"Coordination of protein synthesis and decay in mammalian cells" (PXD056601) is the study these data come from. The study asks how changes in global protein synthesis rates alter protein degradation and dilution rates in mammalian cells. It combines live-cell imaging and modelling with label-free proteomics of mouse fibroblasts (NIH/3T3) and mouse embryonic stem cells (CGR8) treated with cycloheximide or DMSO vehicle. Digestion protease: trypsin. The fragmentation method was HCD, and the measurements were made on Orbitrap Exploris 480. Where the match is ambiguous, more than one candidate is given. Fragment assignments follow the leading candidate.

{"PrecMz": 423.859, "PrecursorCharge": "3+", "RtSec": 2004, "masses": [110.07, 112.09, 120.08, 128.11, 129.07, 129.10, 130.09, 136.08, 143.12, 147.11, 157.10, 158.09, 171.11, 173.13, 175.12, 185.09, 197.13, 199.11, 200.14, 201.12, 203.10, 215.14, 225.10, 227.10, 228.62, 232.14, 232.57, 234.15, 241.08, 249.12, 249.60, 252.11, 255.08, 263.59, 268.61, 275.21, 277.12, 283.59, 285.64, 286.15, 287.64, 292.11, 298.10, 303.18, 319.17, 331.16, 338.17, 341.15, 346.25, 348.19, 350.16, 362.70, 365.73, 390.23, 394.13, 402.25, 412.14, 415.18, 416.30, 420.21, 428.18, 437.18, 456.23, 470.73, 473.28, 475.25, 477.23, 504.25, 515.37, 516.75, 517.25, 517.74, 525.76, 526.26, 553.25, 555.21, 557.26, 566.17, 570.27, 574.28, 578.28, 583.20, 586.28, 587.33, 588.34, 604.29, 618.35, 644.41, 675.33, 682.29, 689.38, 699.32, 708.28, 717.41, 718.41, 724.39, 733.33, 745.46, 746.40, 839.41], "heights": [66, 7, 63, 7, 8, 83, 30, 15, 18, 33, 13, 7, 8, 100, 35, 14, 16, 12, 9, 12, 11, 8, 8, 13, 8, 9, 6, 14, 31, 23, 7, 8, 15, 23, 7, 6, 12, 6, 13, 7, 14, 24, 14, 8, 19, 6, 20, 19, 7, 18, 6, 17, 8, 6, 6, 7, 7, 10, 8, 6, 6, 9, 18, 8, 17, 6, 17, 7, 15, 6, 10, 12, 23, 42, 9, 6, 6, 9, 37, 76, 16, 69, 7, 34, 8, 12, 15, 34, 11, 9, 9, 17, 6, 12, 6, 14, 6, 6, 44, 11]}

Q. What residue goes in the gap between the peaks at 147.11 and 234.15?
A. Gap: 87.04 | Match: serine (S) | Residue mass: 87.03

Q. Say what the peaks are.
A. 147.11 y1 | 234.15 y2 | 348.19 y3 | 477.23 y4 | 574.28 y5 | 287.64 y5^2 | 298.10 b2 | 412.14 b3 | 263.59 b4^2 | 583.20 b5 | 292.11 b5^2 | 129.10 y1-18 | 130.09 y1-17 | 331.16 y3-17 | 557.26 y5-17 | 394.13 b3-18 | 255.08 b4-17^2 | 566.17 b5-17 | 283.59 b5-17^2 | 555.21 a5 | 341.15 internal PEN | 428.18 internal PENS | 110.07 immonium H

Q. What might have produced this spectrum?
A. HC(cam)NNGIPENSK 99%

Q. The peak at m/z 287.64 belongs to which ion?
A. The signal at m/z 287.64 is annotated y5^2: the last 5 residues (PENSK), charge 2+.

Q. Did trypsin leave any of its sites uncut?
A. No missed cleavages.